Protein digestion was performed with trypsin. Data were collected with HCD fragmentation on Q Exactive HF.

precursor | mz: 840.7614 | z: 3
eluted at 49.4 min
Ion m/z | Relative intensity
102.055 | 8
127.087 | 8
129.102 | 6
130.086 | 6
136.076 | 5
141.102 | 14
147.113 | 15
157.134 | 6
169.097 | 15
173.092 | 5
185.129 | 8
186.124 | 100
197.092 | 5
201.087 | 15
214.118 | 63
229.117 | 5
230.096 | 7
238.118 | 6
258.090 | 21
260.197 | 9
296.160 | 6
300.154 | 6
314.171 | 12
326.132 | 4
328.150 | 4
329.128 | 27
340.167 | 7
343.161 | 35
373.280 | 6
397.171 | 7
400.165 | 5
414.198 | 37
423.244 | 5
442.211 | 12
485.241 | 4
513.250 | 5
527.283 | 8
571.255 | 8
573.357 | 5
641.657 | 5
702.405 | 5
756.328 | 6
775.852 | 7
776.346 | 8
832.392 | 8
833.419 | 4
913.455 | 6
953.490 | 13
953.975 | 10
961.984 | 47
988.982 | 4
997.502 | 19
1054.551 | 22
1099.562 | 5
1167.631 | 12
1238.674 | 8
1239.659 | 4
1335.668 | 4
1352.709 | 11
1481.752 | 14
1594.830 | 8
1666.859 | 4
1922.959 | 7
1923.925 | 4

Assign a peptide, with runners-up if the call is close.
NVEAIAPC[Carbamidomethyl]ALENAITNHEAELIK (0.99)

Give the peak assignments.
186.124: a2+
214.118: b2+
961.984: y17++
414.198: b4+
343.161: b3+
329.128: internal APC[Carbamidomethyl]
1054.551: y9+
258.090: internal PC[Carbamidomethyl]
997.502: y18++
201.087: internal EA
169.097: internal AP
147.113: y1+
141.102: internal AP-CO
1481.752: y13+
442.211: internal IAPC[Carbamidomethyl]
1167.631: y10+
314.171: internal EAI
1352.709: y12+
260.197: y2+
185.129: internal AI
527.283: b5+
1238.674: y11+
102.055: imm E
1594.830: y14+
571.255: internal PC[Carbamidomethyl]ALE
397.171: b4-NH3+
230.096: internal PC[Carbamidomethyl]-CO
1922.959: y17+
373.280: y3+
300.154: internal VEA
129.102: y1-H2O+
296.160: internal EAI-H2O
130.086: y1-NH3+
913.455: y16++
157.134: internal AI-CO
197.092: b2-NH3+
702.405: y6+
573.357: y5+
229.117: internal VE
400.165: internal APC[Carbamidomethyl]A
173.092: internal EA-CO
326.132: b3-NH3+
988.982: y18-NH3++

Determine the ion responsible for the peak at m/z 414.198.
m/z 414.198 is identified as b4+, representing the first 4 residues (NVEA), charge 1+.

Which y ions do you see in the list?
y1, y2, y3, y5, y6, y9, y10, y11, y12, y13, y14, y16, y17 and y18.